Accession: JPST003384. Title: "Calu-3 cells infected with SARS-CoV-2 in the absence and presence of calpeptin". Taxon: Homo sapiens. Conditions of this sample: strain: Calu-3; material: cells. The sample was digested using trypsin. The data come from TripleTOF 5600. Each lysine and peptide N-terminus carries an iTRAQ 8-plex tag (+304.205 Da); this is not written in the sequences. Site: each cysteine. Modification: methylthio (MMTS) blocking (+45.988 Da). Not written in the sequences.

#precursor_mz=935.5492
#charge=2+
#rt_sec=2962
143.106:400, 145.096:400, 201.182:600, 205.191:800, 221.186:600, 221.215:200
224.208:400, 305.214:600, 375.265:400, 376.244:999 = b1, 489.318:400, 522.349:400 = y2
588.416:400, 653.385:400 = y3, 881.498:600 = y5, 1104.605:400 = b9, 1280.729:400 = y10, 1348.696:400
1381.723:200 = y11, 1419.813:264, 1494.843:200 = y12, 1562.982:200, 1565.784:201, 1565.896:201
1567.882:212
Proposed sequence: AITGASLADIMAK
Confidence: high
PTMs: only the fixed ones | Elemental formula: C68[13C]14H144N20[15N]2O24S | Calculated mass: 1869.0855 Da | Cleavages seen: 7 of 12 | Species: Homo sapiens | Observed mass: 1869.084 Da | Order not shown by the fragments: G4-A8, A12-K13